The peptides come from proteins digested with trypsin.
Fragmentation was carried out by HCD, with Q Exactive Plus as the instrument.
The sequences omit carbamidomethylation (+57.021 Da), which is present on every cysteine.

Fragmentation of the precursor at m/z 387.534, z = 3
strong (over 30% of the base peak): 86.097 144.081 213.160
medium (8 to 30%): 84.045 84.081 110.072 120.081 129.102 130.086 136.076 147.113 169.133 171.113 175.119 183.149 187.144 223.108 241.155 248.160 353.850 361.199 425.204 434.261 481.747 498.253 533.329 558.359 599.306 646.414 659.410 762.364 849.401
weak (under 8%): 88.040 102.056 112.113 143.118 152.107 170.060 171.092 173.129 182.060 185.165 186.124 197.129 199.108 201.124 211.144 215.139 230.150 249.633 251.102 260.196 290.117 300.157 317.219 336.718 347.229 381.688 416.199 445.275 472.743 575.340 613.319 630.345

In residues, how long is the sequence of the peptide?
Length: 9 residues.

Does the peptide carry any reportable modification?
Negative.

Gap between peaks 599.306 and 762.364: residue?
The residue mass of tyrosine (Y) is 163.063, which matches the gap of 163.058.

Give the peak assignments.
86.097 Imm-L/I, 110.072 Imm-H, 136.076 Imm-Y, 171.113 a2, 175.119 y1, 199.108 b2, 249.633 y3(2+), 300.157 y4(2+), 353.850 y8(3+), 361.199 y2, 381.688 y5(2+), 416.199 y6-H2O(2+), 425.204 y6(2+), 472.743 y7-H2O(2+), 481.747 y7(2+), 498.253 y3, 599.306 y4, 762.364 y5, 849.401 y6

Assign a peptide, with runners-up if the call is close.
TPLSYTHWR
Confidence: high